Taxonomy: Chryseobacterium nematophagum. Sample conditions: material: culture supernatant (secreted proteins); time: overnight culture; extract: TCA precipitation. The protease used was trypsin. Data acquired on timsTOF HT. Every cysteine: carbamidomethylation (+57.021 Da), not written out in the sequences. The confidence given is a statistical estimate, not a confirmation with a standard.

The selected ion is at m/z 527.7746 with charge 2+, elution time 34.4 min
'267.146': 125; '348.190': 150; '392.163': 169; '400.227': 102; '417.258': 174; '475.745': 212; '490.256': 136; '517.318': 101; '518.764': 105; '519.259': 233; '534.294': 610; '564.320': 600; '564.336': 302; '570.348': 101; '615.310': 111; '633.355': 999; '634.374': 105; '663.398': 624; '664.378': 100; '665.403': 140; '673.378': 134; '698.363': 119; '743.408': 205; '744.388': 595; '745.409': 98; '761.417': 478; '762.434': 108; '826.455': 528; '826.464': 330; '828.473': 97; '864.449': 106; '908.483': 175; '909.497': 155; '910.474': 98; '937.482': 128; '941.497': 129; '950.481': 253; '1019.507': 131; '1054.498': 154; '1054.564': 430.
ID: NNYVFNRK (prob. 98%)
Modifications: none
Formula: C47H71N15O13
Calculated mass: 1053.5356 Da
Explained intensity: 26%
Bond coverage: 4 of 7
Source protein: Gliding motility protein GldN (gldN, A0A3M7LAE5)
Taxon: Chryseobacterium nematophagum
Observed mass: 1053.535 Da
Specificity: one end was not made by the enzyme
Order not fixed by the main ion series: N6-K8
Annotation:
m/z 663.398: y5
m/z 564.320: y4
m/z 826.455: y6
m/z 519.259: prec-NH3²⁺
m/z 417.258: y3
m/z 392.163: b3
m/z 518.764: prec-H2O²⁺
m/z 400.227: y3-NH3